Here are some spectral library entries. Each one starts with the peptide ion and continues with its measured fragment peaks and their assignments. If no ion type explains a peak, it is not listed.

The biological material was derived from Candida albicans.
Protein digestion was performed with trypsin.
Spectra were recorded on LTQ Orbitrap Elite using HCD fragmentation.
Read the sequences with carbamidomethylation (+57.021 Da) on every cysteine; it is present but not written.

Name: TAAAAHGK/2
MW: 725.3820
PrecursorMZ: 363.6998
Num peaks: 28
110.072 32 imm. H
115.087 7 int. AA-CO
129.103 17 y1-H2O
130.087 10 y1-NH3
143.082 6 int. AA
145.098 100 a2
147.114 18 y1
155.082 2 b2-H2O
173.093 38 b2
181.108 3 int. AH-CO
186.124 3 y2-H2O
195.089 7 int. HG
204.135 8 y2
209.105 6 int. AH
226.118 3 b3-H2O
244.130 5 b3
266.124 3 int. AHG
277.656 4 y6++
280.142 5 int. AAH
313.173 3 y7++
323.184 15 y3-H2O
337.161 3 int. AAHG
341.195 25 y3
351.179 12 int. AAAH
412.231 10 y4
483.270 14 y5
554.308 40 y6
625.343 10 y7
Confidence in the match: 0.99

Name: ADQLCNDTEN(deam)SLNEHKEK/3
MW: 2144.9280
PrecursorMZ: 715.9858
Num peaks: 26
101.072 100 imm. Q
102.055 12 imm. E
110.072 40 imm. H
129.103 73 y1-H2O
130.087 26 y1-NH3
133.044 36 imm. C(cam)
147.114 55 y1
159.077 29 a2
187.072 49 b2
258.146 13 y2-H2O
276.155 18 y2
315.132 63 b3
390.109 15 int. CND
404.253 21 y3
541.313 20 y4
665.315 12 y11++
665.822 12 y11++ iso1
714.332 24 y12-NH3++
771.340 13 y13-NH3++
779.858 27 y13++
784.398 21 y6
851.359 24 y14-NH3++
859.876 49 y14++
916.408 20 y15++
984.517 17 y8
1099.540 21 y9
Confidence in the match: 0.98

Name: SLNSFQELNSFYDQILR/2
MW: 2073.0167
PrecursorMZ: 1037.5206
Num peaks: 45
101.072 21 imm. Q
120.082 73 imm. F
136.077 16 imm. Y
173.130 91 a2
174.089 11 int. NS-CO
175.120 54 y1
184.072 22 int. NS-H2O
201.125 74 b2
202.084 40 int. NS
207.114 14 int. SF-CO
228.136 16 int. LN
235.110 14 int. SF
258.109 23 int. QE
276.136 18 int. FQ
288.205 27 y2
297.157 11 b3-H2O
315.168 36 b3
331.142 14 int. NSF-H2O
349.153 24 int. NSF
357.178 11 int. ELN
384.190 33 b4-H2O
401.289 21 y3
402.201 23 b4
405.178 10 int. FQE
492.211 10 int. SFQE
529.349 83 y4
531.261 16 b5-H2O
644.379 30 y5
806.372 13 b7
807.443 37 y6
954.510 40 y7
1041.543 67 y8
1138.563 17 y9-NH3
1155.587 100 y9
1251.649 14 y10-NH3
1268.672 78 y10
1379.693 11 y11-H2O
1380.703 15 y11-H2O iso1
1397.715 63 y11
1398.716 65 y11 iso1
1508.759 26 y12-NH3
1525.773 65 y12
1672.846 16 y13
1673.856 26 y13 iso1
1759.884 13 y14
Confidence in the match: 0.99

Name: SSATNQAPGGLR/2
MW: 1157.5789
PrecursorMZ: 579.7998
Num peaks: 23
101.072 7 imm. Q
147.078 10 a2
155.082 4 int. PG
157.062 23 b2-H2O
158.093 5 y1-NH3
173.093 7 int. AT
175.072 12 b2
175.120 23 y1
216.099 8 int. TN
228.099 24 b3-H2O
243.111 9 int. NQ
246.110 6 b3
329.147 7 b4-H2O
344.158 5 int. TNQ
347.158 6 b4
482.277 10 y5-NH3
499.302 100 y5
570.340 54 y6
681.371 8 y7-NH3
698.399 24 y7
812.443 33 y8
896.463 5 y9-NH3
913.490 18 y9
Confidence in the match: 0.99

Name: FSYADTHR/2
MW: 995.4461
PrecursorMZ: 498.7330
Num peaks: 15
110.072 37 imm. H
120.082 100 imm. F
136.077 64 imm. Y
158.093 4 y1-NH3
175.120 28 y1
207.114 30 a2
223.109 12 int. SY-CO
235.109 9 b2
251.104 3 int. SY
312.180 4 y2
413.228 26 y3
528.256 17 y4
599.293 27 y5
762.355 22 y6
849.389 17 y7
Confidence in the match: 0.99

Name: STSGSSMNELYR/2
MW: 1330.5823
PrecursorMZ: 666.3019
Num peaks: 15
102.056 32 imm. E
136.076 36 imm. Y
161.093 87 a2
171.077 72 b2-H2O
175.120 83 y1
189.088 67 b2
258.110 32 b3-H2O
338.184 37 y2
451.270 27 y3
694.359 55 y5
825.394 40 y6
912.428 60 y7
999.461 42 y8
1056.486 70 y9
1143.517 100 y10
Confidence in the match: 0.99